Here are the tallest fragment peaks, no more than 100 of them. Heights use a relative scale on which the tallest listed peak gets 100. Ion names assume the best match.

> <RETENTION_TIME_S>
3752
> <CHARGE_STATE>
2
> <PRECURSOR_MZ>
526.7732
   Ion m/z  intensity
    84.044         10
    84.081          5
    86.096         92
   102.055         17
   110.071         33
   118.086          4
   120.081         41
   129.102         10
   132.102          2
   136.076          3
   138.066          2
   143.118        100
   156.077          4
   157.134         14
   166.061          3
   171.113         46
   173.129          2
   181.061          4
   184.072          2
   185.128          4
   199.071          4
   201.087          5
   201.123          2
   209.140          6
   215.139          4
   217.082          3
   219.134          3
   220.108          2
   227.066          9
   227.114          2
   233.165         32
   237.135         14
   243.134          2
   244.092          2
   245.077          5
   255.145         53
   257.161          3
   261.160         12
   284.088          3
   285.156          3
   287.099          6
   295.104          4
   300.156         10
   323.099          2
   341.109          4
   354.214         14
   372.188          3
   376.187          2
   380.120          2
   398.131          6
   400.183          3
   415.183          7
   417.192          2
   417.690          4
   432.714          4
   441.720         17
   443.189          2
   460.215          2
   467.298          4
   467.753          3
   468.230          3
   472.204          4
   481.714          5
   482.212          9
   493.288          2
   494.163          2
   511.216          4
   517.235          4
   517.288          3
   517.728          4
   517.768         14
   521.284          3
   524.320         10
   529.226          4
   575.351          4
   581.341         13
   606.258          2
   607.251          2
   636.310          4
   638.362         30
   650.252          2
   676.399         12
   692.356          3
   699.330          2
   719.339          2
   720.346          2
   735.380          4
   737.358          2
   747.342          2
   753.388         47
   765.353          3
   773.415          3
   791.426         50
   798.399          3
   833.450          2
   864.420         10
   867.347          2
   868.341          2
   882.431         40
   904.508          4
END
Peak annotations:
y1: 118.086
y2: 255.145
y3: 354.214
y4: 467.298
y5: 524.320
y6: 638.362
y7: 753.388
b3: 300.156
b4: 415.183
b5: 529.226
b7: 699.330
b8: 798.399
b9(2+): 468.230
y2-18: 237.135
y7-18: 735.380
b5-18: 511.216
a2: 201.123
parent-18(2+): 517.768
NGI internal: 285.156
DNG internal: 287.099
DNGI internal: 400.183
immonium L/I: 86.096
immonium H: 110.071
Proposed sequence: DIADNGIVHV
P(correct): 55%
Lower-ranked matches: DIDANGIVHV, probability 20%
Two adjacent residues could be the other way round.
Observed mass: 1051.532 Da
Further peaks fit a co-eluting peptide: FIDTSRITV, 2+, precursor 526.29. Ions: y2 219.134, b2 261.160, b3 376.187, y5 575.351, y6 676.399, y7 791.426, b7 833.450, y8 904.508

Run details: Species: Homo sapiens. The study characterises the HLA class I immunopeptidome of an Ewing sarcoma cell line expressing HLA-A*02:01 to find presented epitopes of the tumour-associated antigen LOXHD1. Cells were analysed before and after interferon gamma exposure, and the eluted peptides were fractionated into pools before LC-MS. No protease step here; the peptides were measured undigested. The spectra come from Orbitrap Fusion, and fragmentation was by HCD.